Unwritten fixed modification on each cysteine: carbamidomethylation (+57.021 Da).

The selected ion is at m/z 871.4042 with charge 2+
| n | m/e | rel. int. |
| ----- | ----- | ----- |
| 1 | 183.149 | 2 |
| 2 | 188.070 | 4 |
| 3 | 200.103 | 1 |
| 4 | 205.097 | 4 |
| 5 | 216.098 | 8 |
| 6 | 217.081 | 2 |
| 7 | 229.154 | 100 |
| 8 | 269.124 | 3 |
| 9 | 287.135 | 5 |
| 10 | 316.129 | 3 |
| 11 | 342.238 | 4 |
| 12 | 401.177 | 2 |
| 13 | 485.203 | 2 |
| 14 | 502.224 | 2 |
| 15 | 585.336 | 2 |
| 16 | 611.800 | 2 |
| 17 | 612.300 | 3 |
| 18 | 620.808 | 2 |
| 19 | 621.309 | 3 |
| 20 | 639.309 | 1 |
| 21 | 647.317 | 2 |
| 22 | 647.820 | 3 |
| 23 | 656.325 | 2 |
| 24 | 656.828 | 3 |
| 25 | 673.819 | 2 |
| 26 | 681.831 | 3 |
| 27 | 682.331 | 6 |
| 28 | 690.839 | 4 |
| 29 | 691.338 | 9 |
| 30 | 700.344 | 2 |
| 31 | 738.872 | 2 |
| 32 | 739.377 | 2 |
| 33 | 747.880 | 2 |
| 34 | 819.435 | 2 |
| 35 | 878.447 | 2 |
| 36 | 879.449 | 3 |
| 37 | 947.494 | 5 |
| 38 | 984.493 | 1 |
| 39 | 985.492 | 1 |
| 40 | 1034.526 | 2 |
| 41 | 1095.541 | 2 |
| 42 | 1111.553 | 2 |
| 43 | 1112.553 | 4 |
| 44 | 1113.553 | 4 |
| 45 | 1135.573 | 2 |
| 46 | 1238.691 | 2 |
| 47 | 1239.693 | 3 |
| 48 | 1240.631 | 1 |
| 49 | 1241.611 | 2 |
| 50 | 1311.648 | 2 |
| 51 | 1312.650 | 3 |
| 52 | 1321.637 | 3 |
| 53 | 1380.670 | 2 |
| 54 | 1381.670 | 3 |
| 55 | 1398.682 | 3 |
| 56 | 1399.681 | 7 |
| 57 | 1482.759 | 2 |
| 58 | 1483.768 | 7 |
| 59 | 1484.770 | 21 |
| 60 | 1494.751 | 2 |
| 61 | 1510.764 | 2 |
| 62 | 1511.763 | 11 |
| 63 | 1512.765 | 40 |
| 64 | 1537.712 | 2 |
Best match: SIREVSFQSTGESEW, 90%
PTMs: none
Formula: C75H112N20O28
Matched intensity: 7%
Protein match: Complement component 1 Q subcomponent-binding protein, mitochondrial (C1QBP, Q07021)
Position in protein: 205-219
Measured neutral mass: 1740.794 Da
Labelled peaks: 205.097 y1, 585.336 b5, 819.435 b7, 947.494 b8, 1034.526 b9, 1135.573 b10, 1321.637 b12, 1537.712 b14, 316.129 y2-H2O
Looks chimeric with: TNANTPDRLQQASLPL (2+), giving 216.098 b2, 229.154 y2, 287.135 b3, 342.238 y3, 401.177 b4, 502.224 b5, 1111.553 b10, 1510.764 b14

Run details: The sample comes from Homo sapiens. Sample details: strain: HEK 293T; extract: chymotrypsin digest. The peptides result from digestion with chymotrypsin. Acquisition details: instrument Q Exactive, fragmentation HCD.